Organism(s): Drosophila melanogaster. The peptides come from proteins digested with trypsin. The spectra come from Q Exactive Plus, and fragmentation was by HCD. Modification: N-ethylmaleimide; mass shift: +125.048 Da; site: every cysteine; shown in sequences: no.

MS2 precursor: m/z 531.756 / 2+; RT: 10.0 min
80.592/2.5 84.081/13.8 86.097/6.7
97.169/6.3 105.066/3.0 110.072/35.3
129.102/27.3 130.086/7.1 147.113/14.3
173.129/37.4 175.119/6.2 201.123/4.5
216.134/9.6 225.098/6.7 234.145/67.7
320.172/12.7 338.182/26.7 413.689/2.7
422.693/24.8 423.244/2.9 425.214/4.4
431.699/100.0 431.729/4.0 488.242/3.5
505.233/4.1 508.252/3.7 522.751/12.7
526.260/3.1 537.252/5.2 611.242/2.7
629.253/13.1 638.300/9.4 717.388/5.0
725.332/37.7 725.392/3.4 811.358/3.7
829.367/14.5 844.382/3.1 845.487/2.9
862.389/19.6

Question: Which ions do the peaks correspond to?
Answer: 147.113: y1; 234.145: y2; 537.252: y5; 638.300: y6; 725.332: y7; 862.389: y8; 431.699: y8²⁺; 488.242: y9²⁺; 201.123: b2; 338.182: b3; 425.214: b4; 526.260: b5; 829.367: b8; 129.102: y1-H2O; 130.086: y1-NH3; 216.134: y2-H2O; 844.382: y8-H2O; 422.693: y8-H2O²⁺; 320.172: b3-H2O; 508.252: b5-H2O; 811.358: b8-H2O; 173.129: a2; 522.751: precursor-H2O²⁺; 225.098: internal HS; 84.081: imm K-NH3; 86.097: imm L/I; 110.072: imm H

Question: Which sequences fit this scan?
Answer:
1) SIHSTSTDSK, very strong, 99%